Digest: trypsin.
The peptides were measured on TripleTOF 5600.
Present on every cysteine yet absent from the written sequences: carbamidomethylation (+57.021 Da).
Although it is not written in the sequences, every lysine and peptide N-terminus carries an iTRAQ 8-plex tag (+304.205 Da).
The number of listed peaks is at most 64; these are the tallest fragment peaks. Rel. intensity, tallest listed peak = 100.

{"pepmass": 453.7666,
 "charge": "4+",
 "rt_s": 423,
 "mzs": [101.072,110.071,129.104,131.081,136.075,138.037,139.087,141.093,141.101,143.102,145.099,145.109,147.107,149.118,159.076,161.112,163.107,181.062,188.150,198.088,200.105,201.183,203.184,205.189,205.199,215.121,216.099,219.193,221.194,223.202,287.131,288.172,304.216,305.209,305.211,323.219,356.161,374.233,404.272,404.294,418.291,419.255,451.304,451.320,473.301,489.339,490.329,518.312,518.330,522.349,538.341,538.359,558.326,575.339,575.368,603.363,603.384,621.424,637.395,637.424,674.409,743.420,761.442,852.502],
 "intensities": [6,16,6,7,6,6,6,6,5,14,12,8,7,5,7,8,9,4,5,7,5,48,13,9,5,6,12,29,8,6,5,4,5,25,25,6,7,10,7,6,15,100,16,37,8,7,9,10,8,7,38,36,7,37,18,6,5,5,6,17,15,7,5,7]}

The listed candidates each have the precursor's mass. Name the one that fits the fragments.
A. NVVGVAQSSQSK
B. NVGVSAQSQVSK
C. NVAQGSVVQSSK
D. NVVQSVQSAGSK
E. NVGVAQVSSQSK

Option B: NVGVSAQSQVSK.

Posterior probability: 0.99
Matched peaks: y(1) +K at 451.320; y(2) +S at 538.359; y(3) +V at 637.424; y(5) +SQ at 852.502; b(1) +N at 419.255; b(2) +V at 518.330; b(3) +G at 575.339; b(4) +V at 674.409; b(5) +S at 761.442; y(4)-H2O²⁺ at 374.233; b(3)-NH3 at 558.326; b(5)-H2O at 743.420; a(2) at 490.329; internal-SAQ at 287.131; imm Q at 101.072; cleaved tag at 305.211